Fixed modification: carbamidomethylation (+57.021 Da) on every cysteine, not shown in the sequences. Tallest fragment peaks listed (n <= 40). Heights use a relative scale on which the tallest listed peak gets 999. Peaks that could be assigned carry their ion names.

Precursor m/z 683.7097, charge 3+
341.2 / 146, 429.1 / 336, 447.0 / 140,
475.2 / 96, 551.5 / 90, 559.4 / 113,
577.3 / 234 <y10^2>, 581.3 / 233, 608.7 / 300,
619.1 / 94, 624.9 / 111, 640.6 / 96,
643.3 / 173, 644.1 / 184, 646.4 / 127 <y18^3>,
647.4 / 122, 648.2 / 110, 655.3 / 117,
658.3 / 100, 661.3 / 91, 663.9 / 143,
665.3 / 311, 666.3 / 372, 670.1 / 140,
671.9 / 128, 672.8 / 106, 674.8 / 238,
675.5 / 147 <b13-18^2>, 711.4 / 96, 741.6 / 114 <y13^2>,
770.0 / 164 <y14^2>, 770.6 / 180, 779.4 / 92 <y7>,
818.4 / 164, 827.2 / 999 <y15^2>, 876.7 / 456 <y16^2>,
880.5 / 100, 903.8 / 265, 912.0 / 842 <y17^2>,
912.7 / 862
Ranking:
  ILAVNGQSIINM(+15.99)PHADIVK (0.90)
Modifications: oxidation on M12; Calculated monoisotopic mass: 2048.1088 Da; Mass error: -0.8 ppm; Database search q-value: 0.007; Observed mass: 2048.107 Da; Order not fixed by the main ion series: Q7-I9, I10-M12, P13-K19

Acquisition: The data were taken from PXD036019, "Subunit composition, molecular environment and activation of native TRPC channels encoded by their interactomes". The study covers Mus musculus and Rattus norvegicus. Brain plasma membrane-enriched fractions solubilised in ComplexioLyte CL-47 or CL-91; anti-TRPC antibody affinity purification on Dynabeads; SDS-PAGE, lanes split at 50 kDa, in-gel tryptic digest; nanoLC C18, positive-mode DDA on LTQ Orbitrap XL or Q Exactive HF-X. Sample conditions: material: brain plasma membrane-enriched fraction; genotype: TRPC6 knockout; extract: solubilised in ComplexioLyte CL-91. For digestion, trypsin was used. Fragment m/z values are accurate only to about 0.5.